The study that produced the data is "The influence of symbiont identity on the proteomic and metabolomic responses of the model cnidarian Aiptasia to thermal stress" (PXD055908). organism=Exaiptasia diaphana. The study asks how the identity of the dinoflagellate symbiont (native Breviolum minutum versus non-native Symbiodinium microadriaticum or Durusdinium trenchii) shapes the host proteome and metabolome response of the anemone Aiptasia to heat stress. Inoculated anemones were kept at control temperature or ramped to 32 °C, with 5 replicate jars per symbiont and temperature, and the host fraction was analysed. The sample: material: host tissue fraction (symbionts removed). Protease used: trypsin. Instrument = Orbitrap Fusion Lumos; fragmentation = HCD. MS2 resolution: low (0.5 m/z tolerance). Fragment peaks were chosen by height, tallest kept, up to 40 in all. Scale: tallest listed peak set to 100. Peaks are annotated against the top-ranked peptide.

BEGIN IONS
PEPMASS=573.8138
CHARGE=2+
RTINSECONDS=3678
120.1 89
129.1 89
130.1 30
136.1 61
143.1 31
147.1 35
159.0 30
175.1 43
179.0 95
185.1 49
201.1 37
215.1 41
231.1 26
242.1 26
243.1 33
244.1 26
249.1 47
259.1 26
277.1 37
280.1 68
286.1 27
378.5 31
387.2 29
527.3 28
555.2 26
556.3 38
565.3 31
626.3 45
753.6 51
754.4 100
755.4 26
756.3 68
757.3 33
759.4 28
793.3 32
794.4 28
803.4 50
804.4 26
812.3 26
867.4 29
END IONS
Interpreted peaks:
179.0 → y1 +C[+57.0215]
280.1 → y2 +T
242.1 → b2 +KL
527.3 → b5 +GDI
626.3 → b6 +V
754.4 → b7 +Q
867.4 → b8 +L
755.4 → b7 M+1
Ranked matches:
  KLGDIVQLTC[+57.0215] - 0.99
Chemical formula: C49H87N13O16S | Monoisotopic mass: 1145.6114 Da | Error: +1.4 ppm | Intensity explained: 25% | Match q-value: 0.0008 | From protein: VWFA domain-containing protein (A0A913XSJ3) | Neutral mass: 1145.613 Da | Residues whose order the peaks leave open: K1-L2, G3-I5